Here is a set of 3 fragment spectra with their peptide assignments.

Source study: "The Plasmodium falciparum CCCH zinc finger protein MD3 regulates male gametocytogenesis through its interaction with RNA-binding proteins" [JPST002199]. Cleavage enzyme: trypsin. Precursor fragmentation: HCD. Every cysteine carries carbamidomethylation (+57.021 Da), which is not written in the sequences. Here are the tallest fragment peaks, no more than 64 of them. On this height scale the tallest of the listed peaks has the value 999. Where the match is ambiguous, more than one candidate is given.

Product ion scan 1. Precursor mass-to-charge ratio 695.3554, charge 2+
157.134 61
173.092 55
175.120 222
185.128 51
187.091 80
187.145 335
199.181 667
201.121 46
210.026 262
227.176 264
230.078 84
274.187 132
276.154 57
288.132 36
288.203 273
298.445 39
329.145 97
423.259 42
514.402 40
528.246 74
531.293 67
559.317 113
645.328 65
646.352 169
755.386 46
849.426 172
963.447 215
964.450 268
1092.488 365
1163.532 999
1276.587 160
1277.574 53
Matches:
1) ILAED[Dehydrated]GYSGVEVR (85%)
Monoisotopic mass: 1388.6936 Da
Fragment matches:
157.134 61 LA-CO internal
173.092 55 ?
175.120 222 y1
185.128 51 LA internal
187.091 80 ?
187.145 335 ?
199.181 667 a2
201.121 46 ?
210.026 262 ?
227.176 264 b2
230.078 84 ?
274.187 132 y2
276.154 57 ?
288.132 36 ?
288.203 273 ?
298.445 39 ?
329.145 97 ?
423.259 42 ?
514.402 40 ?
528.246 74 ?
531.293 67 ?
559.317 113 y5
645.328 65 ?
646.352 169 y6
755.386 46 ?
849.426 172 y8-NH3
963.447 215 y9
964.450 268 ?
1092.488 365 y10
1163.532 999 y11
1276.587 160 ?
1277.574 53 ?

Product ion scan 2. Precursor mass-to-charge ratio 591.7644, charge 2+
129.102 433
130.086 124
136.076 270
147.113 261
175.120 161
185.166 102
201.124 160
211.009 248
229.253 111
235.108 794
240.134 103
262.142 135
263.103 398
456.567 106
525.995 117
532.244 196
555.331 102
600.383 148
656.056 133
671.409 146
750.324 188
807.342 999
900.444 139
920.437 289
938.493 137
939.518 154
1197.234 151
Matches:
1) DFLGSMENNR (99%)
Monoisotopic mass: 1181.5135 Da
Termini: one end was not made by the enzyme
Fragment matches:
129.102 433 ?
130.086 124 ?
136.076 270 ?
147.113 261 ?
175.120 161 y1
185.166 102 ?
201.124 160 ?
211.009 248 ?
229.253 111 ?
235.108 794 a2
240.134 103 ?
262.142 135 ?
263.103 398 b2
456.567 106 ?
525.995 117 ?
532.244 196 y4
555.331 102 ?
600.383 148 ?
656.056 133 ?
671.409 146 ?
750.324 188 y6
807.342 999 y7
900.444 139 ?
920.437 289 y8
938.493 137 ?
939.518 154 ?
1197.234 151 ?

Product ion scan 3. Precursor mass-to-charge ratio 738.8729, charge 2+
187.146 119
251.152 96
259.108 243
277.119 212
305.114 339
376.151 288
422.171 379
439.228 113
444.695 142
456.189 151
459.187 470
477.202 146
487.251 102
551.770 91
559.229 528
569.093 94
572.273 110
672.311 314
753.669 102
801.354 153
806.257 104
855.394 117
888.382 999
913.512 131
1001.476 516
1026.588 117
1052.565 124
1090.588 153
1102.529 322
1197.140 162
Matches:
1) GAFAKLSELHCDK selected as M+1 (99%)
Monoisotopic mass: 1474.7238 Da
Fragment matches:
187.146 119 ?
251.152 96 LH internal
259.108 243 ?
277.119 212 ?
305.114 339 ?
376.151 288 ?
422.171 379 y3
439.228 113 ?
444.695 142 y7(2+)
456.189 151 ?
459.187 470 ?
477.202 146 ?
487.251 102 ?
551.770 91 ?
559.229 528 y4
569.093 94 ?
572.273 110 ?
672.311 314 y5
753.669 102 ?
801.354 153 y6
806.257 104 ?
855.394 117 ?
888.382 999 y7
913.512 131 ?
1001.476 516 y8
1026.588 117 ?
1052.565 124 ?
1090.588 153 ?
1102.529 322 ?
1197.140 162 ?